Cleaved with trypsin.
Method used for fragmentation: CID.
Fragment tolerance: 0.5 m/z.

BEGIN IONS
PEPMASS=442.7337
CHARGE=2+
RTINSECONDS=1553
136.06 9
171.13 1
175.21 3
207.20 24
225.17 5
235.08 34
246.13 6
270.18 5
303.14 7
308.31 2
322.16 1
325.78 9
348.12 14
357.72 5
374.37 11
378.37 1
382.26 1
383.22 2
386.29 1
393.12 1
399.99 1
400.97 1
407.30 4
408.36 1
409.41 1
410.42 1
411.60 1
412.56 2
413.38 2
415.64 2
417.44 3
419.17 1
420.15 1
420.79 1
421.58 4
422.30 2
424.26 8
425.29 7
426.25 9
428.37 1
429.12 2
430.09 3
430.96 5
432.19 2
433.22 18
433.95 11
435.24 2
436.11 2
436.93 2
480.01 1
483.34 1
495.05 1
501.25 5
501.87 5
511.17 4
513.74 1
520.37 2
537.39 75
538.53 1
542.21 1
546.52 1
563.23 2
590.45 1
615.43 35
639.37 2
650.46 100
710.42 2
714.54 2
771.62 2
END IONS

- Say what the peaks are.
  * 175.21 = y1 +R
* 246.13 = y2 +A
* 374.37 = y3 +Q
* 537.39 = y4 +Y
* 650.46 = y5 +I
* 325.78 = y5²⁺
* 407.30 = y6²⁺ +Y
* 235.08 = b2 +AY
* 348.12 = b3 +I
* 511.17 = b4 +Y
* 639.37 = b5 +Q
* 710.42 = b6 +A
* 520.37 = y4-NH3
* 207.20 = a2
* 433.95 = precursor-H2O²⁺
* 136.06 = immonium Y
* 538.53 = y4 isotope

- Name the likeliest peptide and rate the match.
  AYIYQAR
Reliability: almost certain

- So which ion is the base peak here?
  The ion observed at m/z 650.46 is y5. It represents the last 5 residues (IYQAR), charge 1+.